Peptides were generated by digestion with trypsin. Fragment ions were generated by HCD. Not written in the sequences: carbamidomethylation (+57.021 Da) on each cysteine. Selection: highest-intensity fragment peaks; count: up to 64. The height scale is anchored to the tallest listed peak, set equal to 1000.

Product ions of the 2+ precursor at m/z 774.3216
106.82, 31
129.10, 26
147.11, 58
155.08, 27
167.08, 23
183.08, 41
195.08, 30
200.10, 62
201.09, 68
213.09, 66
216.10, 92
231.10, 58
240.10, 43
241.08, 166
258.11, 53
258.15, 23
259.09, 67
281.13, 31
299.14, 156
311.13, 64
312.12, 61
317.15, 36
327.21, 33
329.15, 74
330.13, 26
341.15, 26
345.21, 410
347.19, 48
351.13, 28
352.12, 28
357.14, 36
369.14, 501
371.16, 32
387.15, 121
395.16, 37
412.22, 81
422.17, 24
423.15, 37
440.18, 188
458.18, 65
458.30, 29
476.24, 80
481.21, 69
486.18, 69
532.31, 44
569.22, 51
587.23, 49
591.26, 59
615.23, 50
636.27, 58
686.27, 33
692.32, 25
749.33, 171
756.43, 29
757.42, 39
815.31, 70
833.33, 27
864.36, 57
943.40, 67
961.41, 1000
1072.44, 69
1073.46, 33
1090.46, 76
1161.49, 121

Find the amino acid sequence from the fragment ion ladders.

Precursor at m/z 774.3216 and 2+, hence neutral mass 1546.629 Da.

Reading from the C-terminal end, the y series starts at water plus a proton (19.018):
y1 147.11: +128.09 = K
y3 347.19: +200.08 = tentatively A + E, order unknown
y4 476.24: +129.05 = E
y5 591.26: +115.02 = D
y6 692.32: +101.06 = T
y7 749.33: +57.01 = G
y8 864.36: +115.03 = D
y9 961.41: +97.05 = P
y10 1090.46: +129.05 = E
y11 1161.49: +71.03 = A
Beyond the last y ion, up to the whole peptide (MH+): 386.15 = a gap, left open

The b series is read from the N-terminus and starts from a proton (1.007):
b2 259.09: +258.08 = maybe E + E
b3 387.15: +128.06 = Q
b4 458.18: +71.03 = A
b5 587.23: +129.05 = E

These singly charged ions give only part of the sequence: [gap 258.08]QAEPDGTDE[gap 200.08]K.

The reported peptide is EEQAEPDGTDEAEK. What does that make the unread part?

258.08: EE, 258.085 by calculation
200.08: AE, 200.080 by calculation
Peptide mass: 1546.627 Da (calculated).

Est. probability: 99%
Fragment ions: 961.41: y9, 369.14: b3-H2O, 440.18: b4-H2O, 749.33: y7, 241.08: b2-H2O, 387.15: b3, 1161.49: y11, 476.24: y4, 1090.46: y10, 329.15: internal-EQA, 486.18: internal-PDGTD, 1072.44: y10-H2O, 481.21: y9 2+, 201.09: internal-AE, 259.09: b2, 943.40: y9-H2O, 213.09: internal-PD, 458.18: b4, 311.13: internal-EQA-H2O, 200.10: internal-QA, 312.12: internal-EAE-H2O, 591.26: y5, 147.11: y1, 231.10: a2, 636.27: y12-H2O 2+, 864.36: y8, 258.11: internal-EQ, 569.22: b5-H2O, 615.23: internal-PDGTDE, 587.23: b5, 347.19: y3, 240.10: internal-EQ-H2O, 183.08: internal-AE-H2O, 371.16: internal-PDGT, 330.13: internal-EAE, 129.10: y1-H2O, 692.32: y6, 258.15: y2-H2O